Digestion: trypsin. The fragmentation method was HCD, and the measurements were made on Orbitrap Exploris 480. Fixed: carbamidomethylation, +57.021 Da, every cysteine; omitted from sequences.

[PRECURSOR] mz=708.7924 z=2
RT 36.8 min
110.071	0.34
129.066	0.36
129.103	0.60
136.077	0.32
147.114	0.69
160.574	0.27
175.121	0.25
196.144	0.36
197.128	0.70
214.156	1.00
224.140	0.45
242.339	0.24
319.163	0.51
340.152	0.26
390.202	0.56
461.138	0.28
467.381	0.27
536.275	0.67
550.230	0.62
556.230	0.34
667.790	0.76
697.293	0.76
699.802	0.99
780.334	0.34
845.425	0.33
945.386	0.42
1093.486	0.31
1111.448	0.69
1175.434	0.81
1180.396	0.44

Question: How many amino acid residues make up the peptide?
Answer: Residues: 12.

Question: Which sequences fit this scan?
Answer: QIDDTM[+15.9949]FCAGDK 99%

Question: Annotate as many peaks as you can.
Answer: 129.066 -> AG internal, 129.103 -> y1-H2O, 147.114 -> y1, 214.156 -> a2, 224.140 -> b2-H2O, 319.163 -> y3, 340.152 -> b3-NH3, 390.202 -> y4, 550.230 -> y5, 556.230 -> b5-NH3, 697.293 -> y6, 780.334 -> y7-CH4SO, 945.386 -> y8, 1111.448 -> y10-CH4SO, 1175.434 -> y10

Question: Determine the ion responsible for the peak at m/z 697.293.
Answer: The annotation at m/z 697.293 is y6, which stands for the last 6 residues (FCAGDK), charge 1+.

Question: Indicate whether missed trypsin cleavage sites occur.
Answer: No.